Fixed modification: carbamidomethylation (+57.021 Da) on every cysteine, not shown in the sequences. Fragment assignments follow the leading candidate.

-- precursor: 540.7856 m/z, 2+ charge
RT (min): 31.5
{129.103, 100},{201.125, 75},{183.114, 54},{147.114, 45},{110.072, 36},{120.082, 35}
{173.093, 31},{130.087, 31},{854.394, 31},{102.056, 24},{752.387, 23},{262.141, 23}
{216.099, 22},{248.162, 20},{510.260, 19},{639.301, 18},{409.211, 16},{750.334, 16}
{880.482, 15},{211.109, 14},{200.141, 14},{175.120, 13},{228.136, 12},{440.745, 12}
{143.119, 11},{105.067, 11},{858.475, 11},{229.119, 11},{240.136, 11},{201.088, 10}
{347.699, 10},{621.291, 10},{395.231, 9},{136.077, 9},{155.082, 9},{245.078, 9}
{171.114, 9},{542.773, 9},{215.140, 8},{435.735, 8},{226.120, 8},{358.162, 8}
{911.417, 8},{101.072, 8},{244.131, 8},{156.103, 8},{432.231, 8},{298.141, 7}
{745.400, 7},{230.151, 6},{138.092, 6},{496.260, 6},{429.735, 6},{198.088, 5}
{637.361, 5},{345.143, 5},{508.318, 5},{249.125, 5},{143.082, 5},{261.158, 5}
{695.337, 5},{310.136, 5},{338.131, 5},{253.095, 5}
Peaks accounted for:
y1	147.114
y2	248.162
y3	395.231
y4	508.318
y5	637.361
y6	752.387
y7	880.482
y7++	440.745
b2	201.088
y1-H2O	129.103
y1-NH3	130.087
y2-H2O	230.151
y7-NH3++	432.231
y8-H2O++	496.260
a2	173.093
int. DEL	358.162
imm. E	102.056
imm. F	120.082
Match: AEKDELFTK
Est. probability: 99%
Mods: none | Formula: C48H77N11O17 | Monoisotopic mass: 1079.5499 Da | Error: +6.2 ppm | Bond coverage: 7 of 8 | Protein's organism: Candida albicans | Precursor neutral mass: 1079.557 Da | Residues the ladder does not order: A1-E2
Probable second peptide in the scan: EVSQETFDK [z=2] - b2 229.119, y2 262.141, y3 409.211, y4 510.260, y5 639.301, y7 854.394

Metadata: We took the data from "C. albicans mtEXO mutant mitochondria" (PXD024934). The origin of the sample is Candida albicans. Sample conditions: material: isolated mitochondria; extract: FASP trypsin digest. The peptides result from digestion with trypsin. Which instrument and fragmentation? LTQ Orbitrap Elite and HCD.